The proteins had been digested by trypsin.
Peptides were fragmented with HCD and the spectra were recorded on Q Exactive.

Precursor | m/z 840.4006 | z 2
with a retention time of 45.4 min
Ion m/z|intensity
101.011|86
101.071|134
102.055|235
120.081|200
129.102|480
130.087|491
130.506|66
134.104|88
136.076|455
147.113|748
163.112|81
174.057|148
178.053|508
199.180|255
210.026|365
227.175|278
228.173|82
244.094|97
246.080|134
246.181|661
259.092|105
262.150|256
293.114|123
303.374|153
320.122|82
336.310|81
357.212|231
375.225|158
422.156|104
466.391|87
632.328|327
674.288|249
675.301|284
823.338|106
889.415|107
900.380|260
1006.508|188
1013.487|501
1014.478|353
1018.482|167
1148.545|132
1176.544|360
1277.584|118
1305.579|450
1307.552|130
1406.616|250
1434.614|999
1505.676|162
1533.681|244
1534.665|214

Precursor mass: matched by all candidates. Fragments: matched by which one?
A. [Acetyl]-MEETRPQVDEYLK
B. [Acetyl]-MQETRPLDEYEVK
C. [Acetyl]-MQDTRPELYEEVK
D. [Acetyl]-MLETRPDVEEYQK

C. Match counts for b and y ions: 4 for A, 8 for B, 13 for C and 3 for D.

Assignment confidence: confident
Peak labels: imm Q (101.071), imm E (102.055), y1-H2O (129.102), y1-NH3 (130.087), imm Y (136.076), y1 (147.113), b1 (174.057), QD internal (244.094), y2 (246.181), EE internal (259.092), YE internal (293.114), y3-H2O (357.212), y3 (375.225), YEE internal (422.156), y10 2+ (632.328), b5 (674.288), b7 (900.380), y8 (1006.508), b8 (1013.487), a9 (1148.545), b9 (1176.544), a10 (1277.584), b10 (1305.579), a11 (1406.616), b11 (1434.614), b12 (1533.681)